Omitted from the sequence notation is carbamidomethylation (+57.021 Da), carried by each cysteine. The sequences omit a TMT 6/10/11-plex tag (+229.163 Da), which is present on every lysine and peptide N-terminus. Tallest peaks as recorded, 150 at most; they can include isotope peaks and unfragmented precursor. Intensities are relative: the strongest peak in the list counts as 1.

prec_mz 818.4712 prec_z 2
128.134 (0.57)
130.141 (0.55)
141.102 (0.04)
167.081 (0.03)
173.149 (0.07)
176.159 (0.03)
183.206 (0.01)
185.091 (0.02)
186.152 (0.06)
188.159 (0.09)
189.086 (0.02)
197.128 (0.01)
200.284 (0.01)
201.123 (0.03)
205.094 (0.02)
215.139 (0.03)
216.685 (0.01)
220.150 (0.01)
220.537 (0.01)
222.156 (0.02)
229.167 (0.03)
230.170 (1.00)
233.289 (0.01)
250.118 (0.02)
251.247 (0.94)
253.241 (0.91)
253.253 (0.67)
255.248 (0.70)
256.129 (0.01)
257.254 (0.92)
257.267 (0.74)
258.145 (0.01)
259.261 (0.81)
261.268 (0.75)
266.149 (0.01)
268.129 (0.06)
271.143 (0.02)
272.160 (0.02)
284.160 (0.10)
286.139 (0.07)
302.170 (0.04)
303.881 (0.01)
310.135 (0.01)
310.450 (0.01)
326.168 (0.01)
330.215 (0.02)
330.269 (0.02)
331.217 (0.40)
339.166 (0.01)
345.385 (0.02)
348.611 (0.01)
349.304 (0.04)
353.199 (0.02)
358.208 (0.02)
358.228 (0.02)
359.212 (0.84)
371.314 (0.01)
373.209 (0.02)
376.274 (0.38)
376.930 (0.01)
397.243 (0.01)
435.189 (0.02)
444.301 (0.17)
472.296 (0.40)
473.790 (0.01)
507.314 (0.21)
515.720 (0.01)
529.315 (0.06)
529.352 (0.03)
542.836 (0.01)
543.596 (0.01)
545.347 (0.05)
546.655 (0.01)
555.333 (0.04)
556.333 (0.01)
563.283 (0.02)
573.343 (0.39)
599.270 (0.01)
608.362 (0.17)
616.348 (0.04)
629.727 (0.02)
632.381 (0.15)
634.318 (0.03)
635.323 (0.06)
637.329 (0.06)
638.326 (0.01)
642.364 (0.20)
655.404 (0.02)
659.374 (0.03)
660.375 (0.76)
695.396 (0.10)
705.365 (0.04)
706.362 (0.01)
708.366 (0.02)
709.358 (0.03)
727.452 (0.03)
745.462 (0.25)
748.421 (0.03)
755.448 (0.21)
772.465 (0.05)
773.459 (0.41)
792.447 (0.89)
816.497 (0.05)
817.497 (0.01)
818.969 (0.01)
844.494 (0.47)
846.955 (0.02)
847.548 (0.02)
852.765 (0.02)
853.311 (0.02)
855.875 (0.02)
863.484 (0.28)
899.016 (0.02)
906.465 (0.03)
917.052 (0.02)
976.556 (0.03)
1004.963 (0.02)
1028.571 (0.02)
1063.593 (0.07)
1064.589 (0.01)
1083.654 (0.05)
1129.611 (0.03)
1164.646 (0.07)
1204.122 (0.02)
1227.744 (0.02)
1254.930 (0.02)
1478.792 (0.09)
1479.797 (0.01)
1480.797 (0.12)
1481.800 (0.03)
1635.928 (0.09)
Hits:
#1 EITSLAPSTMK - confident
Mods: only the fixed ones
Formula: C66[13C]8H128N14[15N]2O22S
Monoisotopic mass: 1634.9319 Da
Precursor mass error: -2.5 ppm
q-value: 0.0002
Neutral mass: 1634.928 Da
Assigned peaks: 376.274 is y1, 507.314 is y2, 608.362 is y3, 695.396 is y4, 792.447 is y5, 863.484 is y6, 1063.593 is y8, 1164.646 is y9, 359.212 is b1, 472.296 is b2, 573.343 is b3, 660.375 is b4, 773.459 is b5, 844.494 is b6, 1028.571 is b8, 555.333 is b3-H2O, 642.364 is b4-H2O, 755.448 is b5-H2O, 331.217 is a1, 444.301 is a2, 545.347 is a3, 632.381 is a4, 745.462 is a5, 816.497 is a6, 1635.928 is p, 256.129 is internal APS, 268.129 is internal PST-H2O, 272.160 is internal SLA, 284.160 is internal ITS-H2O, 286.139 is internal PST, 302.170 is internal ITS, 373.209 is internal TSLA, 230.170 is intact tag, 128.134 is tag reporter, 130.141 is tag reporter, 556.333 is b3-H2O isotope, 817.497 is a6 isotope, 1064.589 is y8 isotope

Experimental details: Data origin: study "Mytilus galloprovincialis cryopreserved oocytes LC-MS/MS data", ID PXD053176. Source organism: Mytilus galloprovincialis. Sample details: material: oocytes; multiplexed conditions: seawater control, DMSO 1.5 M, ethylene glycol 1.5 M, each cryoprotectant with flash freezing or monitored slow freezing; fraction: 5. Digested with trypsin. Spectrometer: LTQ Orbitrap Elite.